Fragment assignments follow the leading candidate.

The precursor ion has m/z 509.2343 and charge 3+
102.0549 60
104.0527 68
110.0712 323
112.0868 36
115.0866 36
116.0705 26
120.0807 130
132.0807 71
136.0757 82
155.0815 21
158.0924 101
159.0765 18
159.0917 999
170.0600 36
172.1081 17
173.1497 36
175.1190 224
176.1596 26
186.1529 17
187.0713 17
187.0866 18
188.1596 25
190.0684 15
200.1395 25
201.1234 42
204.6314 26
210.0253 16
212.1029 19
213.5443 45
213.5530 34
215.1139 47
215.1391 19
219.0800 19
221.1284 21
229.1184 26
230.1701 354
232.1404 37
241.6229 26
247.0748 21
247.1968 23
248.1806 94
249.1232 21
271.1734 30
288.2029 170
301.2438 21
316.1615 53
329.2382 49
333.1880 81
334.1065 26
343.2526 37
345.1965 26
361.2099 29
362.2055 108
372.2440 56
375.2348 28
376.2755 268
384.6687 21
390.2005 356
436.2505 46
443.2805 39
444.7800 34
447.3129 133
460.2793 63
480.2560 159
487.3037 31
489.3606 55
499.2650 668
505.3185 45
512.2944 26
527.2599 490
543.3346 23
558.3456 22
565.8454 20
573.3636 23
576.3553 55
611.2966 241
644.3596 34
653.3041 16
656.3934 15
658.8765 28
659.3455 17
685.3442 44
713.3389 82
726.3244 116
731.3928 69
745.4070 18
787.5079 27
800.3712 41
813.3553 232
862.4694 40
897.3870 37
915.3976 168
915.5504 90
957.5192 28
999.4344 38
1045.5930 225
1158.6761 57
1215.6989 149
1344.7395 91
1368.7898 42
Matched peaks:
159.0917,imm. W
499.2650,a2
527.2599,b2
390.2005,b1
230.1701,whole tag
110.0712,imm. H
611.2966,y5
813.3553,y7
175.1190,y1
915.3976,b5
480.2560,y4
120.0807,imm. F
726.3244,y6
362.2055,a1
158.0924,y1-NH3
713.3389,b3
333.1880,y3
104.0527,imm. M
316.1615,y3-NH3
215.1139,y2-NH3
685.3442,a3
800.3712,b4
999.4344,y8
232.1404,y2
897.3870,b5-H2O
112.0868,imm. R-NH3
334.1065,internal SDM
249.1232,internal FT
221.1284,internal FT-CO
247.0748,internal DM
219.0800,internal DM-CO
159.0765,internal TG
Top candidate: [+229.1629]-C[+57.0215]HWSDMFTGR (high)
Calculated mass: 1524.6805 Da
Error: +0.4 ppm
Matched intensity: 63%
Bonds covered: 9 of 9
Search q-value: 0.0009
Observed mass: 1524.681 Da
Order not shown by the fragments: none

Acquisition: The sample material stems from Homo sapiens. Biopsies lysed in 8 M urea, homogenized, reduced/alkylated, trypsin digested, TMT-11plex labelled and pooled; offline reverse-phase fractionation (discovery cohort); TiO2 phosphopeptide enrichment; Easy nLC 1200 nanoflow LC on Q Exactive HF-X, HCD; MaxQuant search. Sample details: material: esophageal biopsy; multiplexed: Barrett's esophagus, paired adjacent normal and non-Barrett's control biopsies. The proteins underwent trypsin digestion. The instrument was Q Exactive HF-X. Fragments with a clear isotope pattern were recalculated as singly charged ions.